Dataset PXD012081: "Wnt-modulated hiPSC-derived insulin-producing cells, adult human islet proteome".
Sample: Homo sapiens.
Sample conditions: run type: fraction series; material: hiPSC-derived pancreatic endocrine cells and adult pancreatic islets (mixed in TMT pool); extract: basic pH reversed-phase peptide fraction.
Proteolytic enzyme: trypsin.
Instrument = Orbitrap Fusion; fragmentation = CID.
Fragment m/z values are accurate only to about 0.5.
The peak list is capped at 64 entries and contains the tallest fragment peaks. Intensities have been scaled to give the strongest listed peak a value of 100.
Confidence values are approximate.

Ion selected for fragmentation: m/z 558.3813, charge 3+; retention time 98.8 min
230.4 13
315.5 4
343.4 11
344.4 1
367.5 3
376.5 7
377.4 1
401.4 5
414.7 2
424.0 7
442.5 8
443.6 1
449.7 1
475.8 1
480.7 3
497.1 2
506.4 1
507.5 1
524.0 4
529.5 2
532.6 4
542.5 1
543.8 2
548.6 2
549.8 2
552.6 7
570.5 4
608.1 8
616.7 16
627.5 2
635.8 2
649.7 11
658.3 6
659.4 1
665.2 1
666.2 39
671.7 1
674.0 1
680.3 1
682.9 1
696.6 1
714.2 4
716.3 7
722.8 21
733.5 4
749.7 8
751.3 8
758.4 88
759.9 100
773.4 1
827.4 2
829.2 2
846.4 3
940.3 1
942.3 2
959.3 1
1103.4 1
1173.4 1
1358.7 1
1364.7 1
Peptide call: (tmt)-LVQGSILK(tmt)K(tmt) 0.99
Calculated mass: 1672.1220 Da; Mass error: +0.1 ppm; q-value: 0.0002; Source protein: Proliferating cell nuclear antigen (PCNA, P12004); Residues: 6-14; Neutral mass: 1672.122 Da
Fragment assignments: y1 = 376.5, y2 = 733.5, y2++ = 367.5, y3++ = 424.0, y4++ = 480.7, y5++ = 524.0, y7++ = 616.7, y8++ = 666.2, b1 = 343.4, b2 = 442.5, b3 = 570.5, b8++ = 649.7, a1 = 315.5, y1 M+1 = 377.4, b2 M+1 = 443.6